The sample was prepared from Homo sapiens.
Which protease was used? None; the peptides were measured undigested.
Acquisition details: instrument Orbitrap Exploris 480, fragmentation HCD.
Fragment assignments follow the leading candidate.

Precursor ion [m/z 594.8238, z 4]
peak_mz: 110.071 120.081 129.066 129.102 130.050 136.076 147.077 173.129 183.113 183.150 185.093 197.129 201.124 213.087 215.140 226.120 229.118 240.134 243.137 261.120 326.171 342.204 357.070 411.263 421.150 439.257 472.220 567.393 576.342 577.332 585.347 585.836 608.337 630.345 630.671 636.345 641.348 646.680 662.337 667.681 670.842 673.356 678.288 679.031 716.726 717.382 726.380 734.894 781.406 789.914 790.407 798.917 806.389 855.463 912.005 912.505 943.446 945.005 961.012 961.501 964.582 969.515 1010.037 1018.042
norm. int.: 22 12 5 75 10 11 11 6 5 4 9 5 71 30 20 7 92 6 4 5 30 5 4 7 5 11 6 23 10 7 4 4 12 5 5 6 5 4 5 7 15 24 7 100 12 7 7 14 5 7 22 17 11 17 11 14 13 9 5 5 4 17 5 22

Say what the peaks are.
147.077: y1 +Q, 261.120: y2 +N, 421.150: y3 +C[+57.0215], 678.288: y5 +EK, 806.389: y6 +K, 943.446: y7 +H, 670.842: y11 2+, 734.894: y12 2+ +K, 798.917: y13 2+ +Q, 855.463: y14 2+ +I, 912.005: y15 2+ +L, 608.337: y15 3+, 969.515: y16 2+ +D, 646.680: y16 3+, 1018.042: y17 2+ +P, 679.031: y17 3+, 716.726: y18 3+ +I, 229.118: b2 +VE, 342.204: b3 +I, 439.257: b4 +P, 129.066: y1-H2O, 130.050: y1-NH3, 726.380: y12-NH3 2+, 789.914: y13-H2O 2+, 790.407: y13-NH3 2+, 201.124: a2, 411.263: a4, 185.093: int PD-CO, 213.087: int PD, 215.140: int EI-CO, 243.137: int EI, 326.171: int IPD, 110.071: H immonium, 912.505: y15 2+ 13C

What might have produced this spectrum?
VEIPDLIQKGVIQHKEKC[+57.0215]NQ
Posterior probability: 0.99
Next best: n/a

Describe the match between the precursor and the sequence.
By calculation the m/z is 594.8231, which means an error of +1.3 ppm.

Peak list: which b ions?
b2, b3 and b4.

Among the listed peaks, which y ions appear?
y1, y2, y3, y5, y6, y7, y11, y12, y13, y14, y15, y16, y17 and y18.

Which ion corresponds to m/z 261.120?
Ion: y2. m/z: 261.120. Corresponds to the last 2 residues (NQ), charge 1+.